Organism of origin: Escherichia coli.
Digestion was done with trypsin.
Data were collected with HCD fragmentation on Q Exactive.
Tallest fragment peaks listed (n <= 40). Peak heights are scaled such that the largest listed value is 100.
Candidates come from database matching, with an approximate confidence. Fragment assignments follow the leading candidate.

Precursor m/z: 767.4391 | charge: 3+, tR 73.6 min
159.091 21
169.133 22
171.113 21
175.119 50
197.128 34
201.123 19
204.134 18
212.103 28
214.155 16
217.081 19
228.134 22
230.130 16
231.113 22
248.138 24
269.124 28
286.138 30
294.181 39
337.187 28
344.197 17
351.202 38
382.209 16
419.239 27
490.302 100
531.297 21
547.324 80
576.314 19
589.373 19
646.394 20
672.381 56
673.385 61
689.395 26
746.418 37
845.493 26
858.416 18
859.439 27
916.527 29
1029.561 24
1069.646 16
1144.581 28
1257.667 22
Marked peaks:
ion	m/z
y2	294.181
y3^2	197.128
y4	490.302
y5	589.373
y10	1069.646
b4	576.314
b5	689.395
b6	746.418
b7	845.493
b8	916.527
b5-17	672.381
internal GVA	228.134
internal PNG	269.124
internal AVD	286.138
internal PVF	344.197
internal PNGL	382.209
Best candidate: [Carbamidomethyl]-KYINIGVAVDTPNGLVVPVFK - 65%; alternatively K[Carbamidomethyl]YINIGVAVDTPNGLVVPVFK - 5%; alternatively another sequence or form - 30%
Measured neutral mass: 2299.295 Da